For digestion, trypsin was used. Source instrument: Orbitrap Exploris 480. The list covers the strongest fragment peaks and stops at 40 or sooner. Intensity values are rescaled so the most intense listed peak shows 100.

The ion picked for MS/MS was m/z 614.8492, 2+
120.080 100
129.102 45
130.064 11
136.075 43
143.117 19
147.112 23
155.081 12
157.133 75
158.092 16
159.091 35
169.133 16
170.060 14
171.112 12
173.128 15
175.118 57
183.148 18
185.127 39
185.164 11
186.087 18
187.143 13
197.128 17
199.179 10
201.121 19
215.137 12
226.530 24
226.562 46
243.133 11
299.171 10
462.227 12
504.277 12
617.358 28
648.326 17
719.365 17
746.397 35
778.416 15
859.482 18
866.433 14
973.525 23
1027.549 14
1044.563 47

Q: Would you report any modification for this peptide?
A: No, there is none to report.

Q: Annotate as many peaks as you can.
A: y1 = 175.12, y4 = 504.28, y5 = 617.36, y6 = 746.40, y7 = 859.48, y8 = 973.53, y9 = 1044.56, b2 = 185.13, y1-NH3 = 158.09, a2 = 157.13, internal IAN = 299.17

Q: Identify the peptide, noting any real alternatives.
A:
#1 AIANLEIESLR, high

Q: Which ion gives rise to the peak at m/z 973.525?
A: Assignment for m/z 973.525: y8, i.e. the last 8 residues (NLEIESLR), charge 1+.

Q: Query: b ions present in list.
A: b2.

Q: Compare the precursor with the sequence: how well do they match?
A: That is an error of +1.3 ppm, since the calculated m/z is 614.8484.